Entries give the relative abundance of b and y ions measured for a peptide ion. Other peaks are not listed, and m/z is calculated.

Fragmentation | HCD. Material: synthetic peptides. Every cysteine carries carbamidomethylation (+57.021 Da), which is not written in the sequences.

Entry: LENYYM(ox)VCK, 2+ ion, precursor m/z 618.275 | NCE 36
147.113 160 y1
243.134 809 b2
307.143 999 y2
357.177 200 b3
406.212 509 y3
520.240 20 b4
553.247 370 y4
716.311 470 y5
879.374 170 y6
929.407 470 b7
993.417 220 y7
1122.459 70 y8

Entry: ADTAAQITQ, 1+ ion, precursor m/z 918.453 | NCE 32
147.076 240 y1
248.124 609 y2
288.119 260 b3
359.156 709 b4
430.193 829 b5
558.252 999 b6
671.336 270 b7

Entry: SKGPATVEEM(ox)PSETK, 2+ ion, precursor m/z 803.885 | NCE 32
147.113 180 y1
216.134 999 b2
248.160 619 y2
273.156 220 b3
377.203 90 y3
441.246 170 b5
464.235 90 y4
542.293 140 b6
561.288 809 y5
641.362 190 b7
667.811 340 y12++
696.322 420 y13++
708.323 260 y6
760.369 220 y14++
770.404 100 b8
837.366 280 y7
899.447 80 b9
966.408 719 y8
1046.482 160 b10
1065.477 490 y9
1166.525 440 y10
1237.562 150 y11
1334.614 280 y12
1359.610 120 b13
1391.636 779 y13

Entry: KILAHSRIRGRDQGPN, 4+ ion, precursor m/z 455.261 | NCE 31
133.061 20 y1
230.114 30 y2
242.186 10 b2
415.194 30 y4
468.616 50 b12+++
488.591 100 y13+++
526.285 769 y14+++
563.980 999 y15+++
732.382 20 y13++
788.924 10 y14++

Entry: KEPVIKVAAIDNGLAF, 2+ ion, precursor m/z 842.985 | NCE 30
166.086 333 y1
237.123 575 y2
258.145 545 b2
454.266 303 b4
567.350 696 b5
582.853 106 b11++
639.874 136 b12++
668.385 999 b13++
695.445 136 b6
724.927 696 b14++
760.446 318 b15++
794.513 363 b7
865.551 394 b8
936.588 333 b9
1049.672 454 b10
1118.620 121 y11
1164.699 212 b11
1335.763 212 b13
1448.847 136 b14

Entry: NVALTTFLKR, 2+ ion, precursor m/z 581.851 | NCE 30
175.119 80 y1
214.119 509 b2
285.156 350 b3
303.214 20 y2
383.235 40 y6++
398.240 50 b4
416.298 20 y3
439.777 60 y7++
475.295 290 y8++
524.829 70 y9++
563.366 70 y4
664.414 160 y5
765.462 480 y6
878.546 410 y7
949.583 999 y8

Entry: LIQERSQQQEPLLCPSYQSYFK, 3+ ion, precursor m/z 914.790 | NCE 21
510.245 200 y8++
556.296 133 b9++
590.261 333 y9++
620.818 599 b10++
646.803 133 y10++
669.344 333 b11++
725.886 666 b12++
751.871 799 y12++
782.428 599 b13++
855.468 67 b7
862.443 533 b14++
983.527 133 b8
1019.483 999 y8
1111.585 133 b9
1179.514 799 y9
1240.628 466 b10
1258.597 133 y20++
1292.598 200 y10
1502.735 400 y12
1563.849 133 b13

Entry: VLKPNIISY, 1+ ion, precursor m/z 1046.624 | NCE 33
213.160 67 b2
269.113 100 y2
341.255 67 b3
382.197 33 y3
495.281 67 y4
552.350 166 b5
665.434 533 b6
706.377 999 y6
778.519 466 b7
834.472 500 y7
865.551 100 b8

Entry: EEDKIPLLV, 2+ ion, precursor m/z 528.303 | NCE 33
118.086 792 y1
231.170 964 y2
259.092 86 b2
356.679 121 b6++
374.119 34 b3
413.221 34 b7++
441.307 362 y4
502.214 224 b4
615.298 689 b5
682.486 34 y6
712.351 396 b6
825.435 999 b7
938.519 172 b8